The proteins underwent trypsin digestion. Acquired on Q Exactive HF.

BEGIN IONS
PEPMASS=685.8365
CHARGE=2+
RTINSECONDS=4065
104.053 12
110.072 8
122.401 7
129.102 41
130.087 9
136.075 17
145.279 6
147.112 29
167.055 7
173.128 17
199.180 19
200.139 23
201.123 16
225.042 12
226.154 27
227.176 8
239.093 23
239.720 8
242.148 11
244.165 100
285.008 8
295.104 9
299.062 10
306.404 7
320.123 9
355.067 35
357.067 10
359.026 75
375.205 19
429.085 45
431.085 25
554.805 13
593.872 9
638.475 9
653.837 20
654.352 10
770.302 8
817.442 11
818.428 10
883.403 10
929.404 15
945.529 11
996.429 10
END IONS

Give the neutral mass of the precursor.
(m/z − 1.00728) × 2 = 1369.658 Da.

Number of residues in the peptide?
11 residues in total.

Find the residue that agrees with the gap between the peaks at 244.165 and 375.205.
A residue mass of 131.040, that of methionine (M), matches the observed gap of 131.040.

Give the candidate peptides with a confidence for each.
M(ox)DYKDTLLMPK
Chance of being right: 0.99
Runners-up: none found

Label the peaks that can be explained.
M immonium at 104.05, y1-H2O at 129.10, y1-NH3 at 130.09, Y immonium at 136.08, y1 at 147.11, y2-H2O at 226.15, y2 at 244.17, y3 at 375.21, y9++ at 554.81, precursor-CH4SO++ at 653.84, b6 at 770.30, y7 at 817.44

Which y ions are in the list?
y1, y2, y3, y7 and y9.

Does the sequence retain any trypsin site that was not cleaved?
Yes: after K4 (1 in all).

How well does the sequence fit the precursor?
Taking 685.8384 as the calculated m/z, the error equals -2.7 ppm.